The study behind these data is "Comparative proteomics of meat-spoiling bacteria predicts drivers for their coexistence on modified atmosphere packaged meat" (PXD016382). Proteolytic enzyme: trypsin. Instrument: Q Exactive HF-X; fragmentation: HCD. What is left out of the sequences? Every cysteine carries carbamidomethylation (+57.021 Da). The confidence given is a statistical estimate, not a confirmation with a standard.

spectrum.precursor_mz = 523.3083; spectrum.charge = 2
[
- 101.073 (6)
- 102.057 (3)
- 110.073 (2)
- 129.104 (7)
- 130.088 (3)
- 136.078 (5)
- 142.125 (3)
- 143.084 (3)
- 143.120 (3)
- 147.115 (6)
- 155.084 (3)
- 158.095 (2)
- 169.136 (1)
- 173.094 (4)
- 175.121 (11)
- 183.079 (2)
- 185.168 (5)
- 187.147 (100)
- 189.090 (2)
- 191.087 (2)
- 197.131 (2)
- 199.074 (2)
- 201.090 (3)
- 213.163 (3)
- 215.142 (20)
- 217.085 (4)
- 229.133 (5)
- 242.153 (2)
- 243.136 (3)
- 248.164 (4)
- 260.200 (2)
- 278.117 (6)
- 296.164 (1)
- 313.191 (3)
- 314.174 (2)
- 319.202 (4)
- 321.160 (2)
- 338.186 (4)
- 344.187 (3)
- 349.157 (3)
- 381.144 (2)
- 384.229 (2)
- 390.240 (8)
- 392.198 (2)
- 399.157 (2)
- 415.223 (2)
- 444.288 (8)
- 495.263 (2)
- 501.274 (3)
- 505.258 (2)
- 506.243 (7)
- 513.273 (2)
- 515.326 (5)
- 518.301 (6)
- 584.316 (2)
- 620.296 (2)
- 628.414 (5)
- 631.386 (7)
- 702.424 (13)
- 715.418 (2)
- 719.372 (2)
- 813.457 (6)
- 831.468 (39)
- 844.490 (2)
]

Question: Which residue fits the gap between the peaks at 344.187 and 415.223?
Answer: The spacing of 71.036 matches alanine (A), whose residue mass is 71.037.

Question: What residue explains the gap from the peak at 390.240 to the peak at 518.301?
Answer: Difference 128.061, in line with glutamine (Q) (residue mass 128.059).

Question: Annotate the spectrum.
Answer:
| m/z | ion |
|---|---|
| 187.147 | a2 |
| 831.468 | y8 |
| 215.142 | b2 |
| 702.424 | y7 |
| 390.240 | y4 |
| 129.104 | y1-H2O |
| 631.386 | y6 |
| 101.073 | Imm-Q |
| 813.457 | y8-H2O |
| 147.115 | y1 |
| 518.301 | y5 |
| 248.164 | y2 |
| 173.094 | internal AT |
| 319.202 | y3 |
| 130.088 | y1-NH3 |
| 344.187 | b3 |
| 102.057 | Imm-E |
| 501.274 | y5-NH3 |
| 143.084 | internal AA |
| 313.191 | internal ALQ |
| 243.136 | internal IE |
| 155.084 | internal AT-H2O |
| 242.153 | internal LQ |
| 197.131 | b2-H2O |
| 384.229 | internal ALQA |
| 415.223 | b4 |
| 314.174 | internal IEA |
| 296.164 | internal IEA-H2O |

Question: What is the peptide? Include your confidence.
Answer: TIEALQAATK
P(correct): 90%
Not ruled out: none in contention
Looks chimeric with: EASELAPSLK, charge 2, m/z 522.79; its peaks: b2 201.090, y2 260.200, y4 444.288, y5 515.326, y6 628.414, y8 844.490